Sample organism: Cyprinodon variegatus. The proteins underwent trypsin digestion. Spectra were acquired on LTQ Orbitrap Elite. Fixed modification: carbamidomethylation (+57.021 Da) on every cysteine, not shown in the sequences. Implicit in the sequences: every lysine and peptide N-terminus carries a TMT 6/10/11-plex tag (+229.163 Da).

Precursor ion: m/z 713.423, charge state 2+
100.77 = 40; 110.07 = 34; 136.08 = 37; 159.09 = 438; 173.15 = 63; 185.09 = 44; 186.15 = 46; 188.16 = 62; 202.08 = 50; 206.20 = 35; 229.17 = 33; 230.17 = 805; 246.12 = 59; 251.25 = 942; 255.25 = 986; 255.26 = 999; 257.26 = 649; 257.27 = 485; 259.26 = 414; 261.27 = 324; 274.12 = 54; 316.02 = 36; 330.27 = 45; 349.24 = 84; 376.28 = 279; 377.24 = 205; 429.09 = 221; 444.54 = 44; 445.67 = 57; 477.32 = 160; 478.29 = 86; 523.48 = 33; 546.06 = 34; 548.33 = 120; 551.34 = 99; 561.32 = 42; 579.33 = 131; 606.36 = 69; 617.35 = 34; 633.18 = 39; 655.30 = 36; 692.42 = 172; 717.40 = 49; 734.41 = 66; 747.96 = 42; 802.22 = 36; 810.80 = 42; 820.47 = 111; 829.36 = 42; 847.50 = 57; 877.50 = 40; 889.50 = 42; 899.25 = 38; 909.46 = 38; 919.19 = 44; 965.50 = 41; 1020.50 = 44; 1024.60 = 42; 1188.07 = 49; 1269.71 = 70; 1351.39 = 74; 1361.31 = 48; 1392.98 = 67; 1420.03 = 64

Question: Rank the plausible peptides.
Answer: {"FTTLQETK": "99%"}

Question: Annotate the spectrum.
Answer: 230.17 is tag ion, 349.24 is a1, 376.28 is y1, 377.24 is b1, 477.32 is y2, 478.29 is b2, 551.34 is a3, 561.32 is b3-18, 579.33 is b3, 606.36 is y3, 692.42 is b4, 717.40 is y4-17, 820.47 is b5, 847.50 is y5

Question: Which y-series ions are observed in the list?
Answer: y1, y2, y3 and y5.